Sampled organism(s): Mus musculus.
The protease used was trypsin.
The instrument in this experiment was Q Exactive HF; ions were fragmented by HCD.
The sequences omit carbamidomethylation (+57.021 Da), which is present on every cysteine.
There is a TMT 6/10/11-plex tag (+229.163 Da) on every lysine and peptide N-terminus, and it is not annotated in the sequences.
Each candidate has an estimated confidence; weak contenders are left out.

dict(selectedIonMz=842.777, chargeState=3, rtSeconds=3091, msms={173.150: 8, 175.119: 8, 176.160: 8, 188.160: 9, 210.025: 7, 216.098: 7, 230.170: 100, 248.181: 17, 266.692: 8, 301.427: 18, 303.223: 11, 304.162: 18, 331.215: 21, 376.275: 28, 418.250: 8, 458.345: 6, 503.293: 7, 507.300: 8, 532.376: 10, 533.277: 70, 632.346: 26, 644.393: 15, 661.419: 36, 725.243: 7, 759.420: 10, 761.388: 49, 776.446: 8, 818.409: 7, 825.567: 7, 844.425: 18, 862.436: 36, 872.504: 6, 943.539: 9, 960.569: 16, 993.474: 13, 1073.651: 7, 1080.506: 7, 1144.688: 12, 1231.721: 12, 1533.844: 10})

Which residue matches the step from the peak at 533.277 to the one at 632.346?
The gap comes to 99.069. The residue that fits is valine (V), residue mass 99.068.

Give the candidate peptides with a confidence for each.
TSDVETMSSQSALALDERK - 0.99

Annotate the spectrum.
230.170  intact tag
533.277  b(3)+
761.388  b(5)+
862.436  b(6)+
661.419  y(3)+
376.275  y(1)+
632.346  b(4)+
331.215  b(1)+
844.425  b(6)-H2O+
960.569  y(6)+
644.393  y(3)-NH3+
993.474  b(7)+
1231.721  y(9)+
1144.688  y(8)+
303.223  a(1)+
532.376  y(2)+
1533.844  y(12)+
759.420  y(4)-NH3+
943.539  y(6)-NH3+
266.692  y(2)++
418.250  b(2)+
776.446  y(4)+
216.098  internal SQ
1073.651  y(7)+
1080.506  b(8)+
872.504  y(5)-NH3+